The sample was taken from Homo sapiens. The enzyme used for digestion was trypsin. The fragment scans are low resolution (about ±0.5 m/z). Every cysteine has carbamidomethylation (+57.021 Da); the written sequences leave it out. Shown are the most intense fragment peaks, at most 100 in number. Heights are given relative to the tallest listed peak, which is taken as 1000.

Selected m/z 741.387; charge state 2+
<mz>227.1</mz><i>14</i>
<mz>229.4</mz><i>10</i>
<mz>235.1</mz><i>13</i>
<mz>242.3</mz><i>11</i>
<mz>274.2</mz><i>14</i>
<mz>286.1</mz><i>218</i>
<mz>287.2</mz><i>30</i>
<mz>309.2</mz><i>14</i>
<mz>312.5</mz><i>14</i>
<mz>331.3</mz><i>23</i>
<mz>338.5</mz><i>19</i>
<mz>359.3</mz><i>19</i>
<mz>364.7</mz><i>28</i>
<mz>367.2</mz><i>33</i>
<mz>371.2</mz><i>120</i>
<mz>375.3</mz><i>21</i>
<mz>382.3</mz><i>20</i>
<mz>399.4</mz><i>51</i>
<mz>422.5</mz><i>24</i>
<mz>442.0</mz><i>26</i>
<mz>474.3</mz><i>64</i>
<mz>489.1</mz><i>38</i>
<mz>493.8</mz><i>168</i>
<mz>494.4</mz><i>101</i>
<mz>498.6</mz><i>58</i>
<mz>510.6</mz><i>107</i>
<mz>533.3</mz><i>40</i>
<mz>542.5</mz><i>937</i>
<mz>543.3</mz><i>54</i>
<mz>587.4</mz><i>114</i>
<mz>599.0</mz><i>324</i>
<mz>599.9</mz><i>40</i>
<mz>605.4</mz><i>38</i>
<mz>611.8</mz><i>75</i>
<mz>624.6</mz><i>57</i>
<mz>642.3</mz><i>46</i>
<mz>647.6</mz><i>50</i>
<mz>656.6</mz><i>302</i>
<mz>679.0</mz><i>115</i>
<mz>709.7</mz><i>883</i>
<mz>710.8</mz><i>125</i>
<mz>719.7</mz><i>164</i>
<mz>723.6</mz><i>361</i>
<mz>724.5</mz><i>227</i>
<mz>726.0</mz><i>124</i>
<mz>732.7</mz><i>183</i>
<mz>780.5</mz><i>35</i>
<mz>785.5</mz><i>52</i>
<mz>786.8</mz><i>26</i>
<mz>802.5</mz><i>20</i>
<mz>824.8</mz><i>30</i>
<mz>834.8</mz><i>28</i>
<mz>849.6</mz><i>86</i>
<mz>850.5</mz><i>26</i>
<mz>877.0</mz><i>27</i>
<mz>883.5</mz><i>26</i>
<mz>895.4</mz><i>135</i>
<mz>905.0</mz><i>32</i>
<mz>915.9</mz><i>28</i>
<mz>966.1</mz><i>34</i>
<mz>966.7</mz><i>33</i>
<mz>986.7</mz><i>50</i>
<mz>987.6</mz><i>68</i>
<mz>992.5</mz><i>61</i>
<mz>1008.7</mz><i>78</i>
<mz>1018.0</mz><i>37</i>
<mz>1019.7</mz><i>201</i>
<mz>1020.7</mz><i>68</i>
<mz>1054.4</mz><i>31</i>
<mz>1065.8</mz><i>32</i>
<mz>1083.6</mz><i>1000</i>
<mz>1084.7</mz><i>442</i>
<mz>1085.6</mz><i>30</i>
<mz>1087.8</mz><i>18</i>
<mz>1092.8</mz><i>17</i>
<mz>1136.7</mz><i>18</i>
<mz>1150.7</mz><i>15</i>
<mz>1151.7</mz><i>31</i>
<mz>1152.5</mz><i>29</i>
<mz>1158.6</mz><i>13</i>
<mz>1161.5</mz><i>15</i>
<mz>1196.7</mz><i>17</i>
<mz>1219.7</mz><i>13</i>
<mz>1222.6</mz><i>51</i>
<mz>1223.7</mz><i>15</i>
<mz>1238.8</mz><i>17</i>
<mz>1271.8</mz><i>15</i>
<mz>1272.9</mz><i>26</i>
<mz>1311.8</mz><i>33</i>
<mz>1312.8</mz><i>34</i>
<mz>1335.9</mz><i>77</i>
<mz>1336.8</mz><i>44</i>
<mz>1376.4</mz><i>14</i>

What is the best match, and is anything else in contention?
- AVDIPHM[Oxidation]DIE[Methyl]ALK [90%]

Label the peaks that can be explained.
m/z 286.1: b3
m/z 331.3: y3
m/z 371.2: a4
m/z 399.4: b4
m/z 474.3: y4
m/z 493.8: y8^2
m/z 542.5: y9^2
m/z 587.4: y5
m/z 599.0: y10^2
m/z 605.4: a6
m/z 656.6: y11^2
m/z 732.7: precursor-H2O^2
m/z 780.5: b7
m/z 849.6: y7
m/z 850.5: y7 isotope
m/z 895.4: b8
m/z 986.7: y8
m/z 1008.7: b9
m/z 1083.6: y9
m/z 1084.7: y9 isotope
m/z 1151.7: b10
m/z 1222.6: b11
m/z 1223.7: b11 isotope
m/z 1311.8: y11
m/z 1312.8: y11 isotope
m/z 1335.9: b12
m/z 1336.8: b12 isotope

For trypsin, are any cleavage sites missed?
Missed sites: 0.